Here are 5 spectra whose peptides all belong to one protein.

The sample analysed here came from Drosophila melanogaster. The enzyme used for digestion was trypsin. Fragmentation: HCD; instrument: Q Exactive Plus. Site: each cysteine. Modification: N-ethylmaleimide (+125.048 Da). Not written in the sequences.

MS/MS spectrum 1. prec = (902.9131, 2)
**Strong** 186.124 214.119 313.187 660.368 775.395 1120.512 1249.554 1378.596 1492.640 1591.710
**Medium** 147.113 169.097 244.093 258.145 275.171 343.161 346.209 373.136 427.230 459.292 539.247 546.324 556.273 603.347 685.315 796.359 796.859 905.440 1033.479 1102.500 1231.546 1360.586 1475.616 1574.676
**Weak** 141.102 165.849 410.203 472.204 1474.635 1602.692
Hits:
- NVVNEESEEDGGSLAQK 99%
Peak annotations: 147.113 (y_1), 186.124 (a_2), 214.119 (b_2), 244.093 (internal-NE), 258.145 (y_2-NH3), 275.171 (y_2), 313.187 (b_3), 343.161 (internal-VNE), 346.209 (y_3), 373.136 (internal-NEE), 410.203 (b_4-NH3), 427.230 (b_4), 459.292 (y_4), 472.204 (internal-VNEE), 539.247 (b_5-NH3), 546.324 (y_5), 556.273 (b_5), 603.347 (y_6), 660.368 (y_7), 685.315 (b_6), 775.395 (y_8), 796.359 (y_15++), 796.859 (y_15++ isotope), 1033.479 (y_10), 1102.500 (y_11-H2O), 1120.512 (y_11), 1231.546 (y_12-H2O), 1249.554 (y_12), 1360.586 (y_13-H2O), 1378.596 (y_13), 1474.635 (y_14-H2O), 1475.616 (y_14-NH3), 1492.640 (y_14), 1574.676 (y_15-NH3), 1591.710 (y_15)

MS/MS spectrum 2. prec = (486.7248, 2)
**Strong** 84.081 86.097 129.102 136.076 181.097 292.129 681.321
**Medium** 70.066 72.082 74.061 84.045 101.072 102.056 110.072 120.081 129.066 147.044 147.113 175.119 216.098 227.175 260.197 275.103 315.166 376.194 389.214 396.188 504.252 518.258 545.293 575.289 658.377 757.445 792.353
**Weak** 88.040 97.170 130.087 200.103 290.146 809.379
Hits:
- YQYEVDR 99%
Peak annotations: 72.082 (imm. V), 84.045 (imm. E-H2O), 88.040 (imm. D), 101.072 (imm. Q), 102.056 (imm. E), 136.076 (imm. Y), 175.119 (y_1), 275.103 (b_2-NH3), 290.146 (y_2), 292.129 (b_2), 389.214 (y_3), 396.188 (y_6-H2O++), 518.258 (y_4), 681.321 (y_5), 792.353 (y_6-NH3), 809.379 (y_6)

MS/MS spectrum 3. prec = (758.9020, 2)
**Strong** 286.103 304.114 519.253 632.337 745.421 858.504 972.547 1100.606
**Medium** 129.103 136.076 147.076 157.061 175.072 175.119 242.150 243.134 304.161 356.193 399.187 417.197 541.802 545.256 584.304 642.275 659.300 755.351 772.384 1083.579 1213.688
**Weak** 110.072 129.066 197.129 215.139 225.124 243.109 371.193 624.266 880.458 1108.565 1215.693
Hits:
- SSELQNIILTNER 99%
Peak annotations: 147.076 (a_2), 157.061 (b_2-H2O), 175.072 (b_2), 175.119 (y_1), 197.129 (internal-LT-H2O), 215.139 (internal-LT), 225.124 (internal-EL-H2O), 242.150 (internal-LQ), 243.109 (internal-QN), 243.134 (internal-EL), 286.103 (b_3-H2O), 304.114 (b_3), 304.161 (y_2), 356.193 (internal-LQN), 371.193 (internal-ELQ), 399.187 (b_4-H2O), 417.197 (b_4), 519.253 (y_4), 541.802 (y_9-H2O++), 545.256 (b_5), 632.337 (y_5), 642.275 (b_6-NH3), 659.300 (b_6), 745.421 (y_6), 755.351 (b_7-NH3), 772.384 (b_7), 858.504 (y_7), 972.547 (y_8), 1083.579 (y_9-NH3), 1100.606 (y_9), 1213.688 (y_10)

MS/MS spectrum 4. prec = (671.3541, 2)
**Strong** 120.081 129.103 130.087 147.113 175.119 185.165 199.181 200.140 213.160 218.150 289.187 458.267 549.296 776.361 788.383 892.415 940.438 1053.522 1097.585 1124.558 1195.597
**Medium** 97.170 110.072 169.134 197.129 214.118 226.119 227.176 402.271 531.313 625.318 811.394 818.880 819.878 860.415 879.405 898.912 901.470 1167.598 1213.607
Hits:
- (-17.03)-QVSELRDEIAAK 98%
Peak annotations: 129.103 (y_1-H2O), 130.087 (y_1-NH3), 147.113 (y_1), 200.140 (y_2-H2O), 218.150 (y_2), 289.187 (y_3), 402.271 (y_4), 458.267 (y_8++), 531.313 (y_5), 811.394 (b_7), 940.438 (b_8), 1053.522 (b_9), 1124.558 (b_10), 1167.598 (a_11), 1195.597 (b_11)

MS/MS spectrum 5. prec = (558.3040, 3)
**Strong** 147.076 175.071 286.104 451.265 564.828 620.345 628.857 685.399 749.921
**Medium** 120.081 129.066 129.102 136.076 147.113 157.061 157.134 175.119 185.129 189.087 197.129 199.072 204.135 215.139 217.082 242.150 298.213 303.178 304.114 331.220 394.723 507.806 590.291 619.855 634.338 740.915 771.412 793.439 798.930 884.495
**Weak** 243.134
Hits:
- SSELQNIILTNERR 99%
Peak annotations: 147.076 (a_2), 157.061 (b_2-H2O), 175.071 (b_2), 175.119 (y_1), 189.087 (internal-SE-CO), 197.129 (internal-LT-H2O), 199.072 (internal-SE-H2O), 215.139 (internal-LT), 217.082 (internal-SE), 242.150 (internal-LQ), 243.134 (internal-EL), 286.104 (b_3-H2O), 304.114 (b_3), 331.220 (y_2), 394.723 (y_6++), 451.265 (y_7++), 507.806 (y_8++), 564.828 (y_9++), 619.855 (y_10-H2O++), 620.345 (y_10-NH3++), 628.857 (y_10++), 685.399 (y_11++), 740.915 (y_12-H2O++), 749.921 (y_12++), 771.412 (y_6-NH3), 793.439 (y_13++), 884.495 (y_7-NH3)

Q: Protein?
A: Kinesin heavy chain (Khc, P17210).

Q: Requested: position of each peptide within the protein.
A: QVSELRDEIAAK (736-747), SSELQNIILTNER (783-795), SSELQNIILTNERR (783-796), NVVNEESEEDGGSLAQK (835-851), YQYEVDR (917-923).

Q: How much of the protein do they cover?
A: 5% (50 of 975 residues).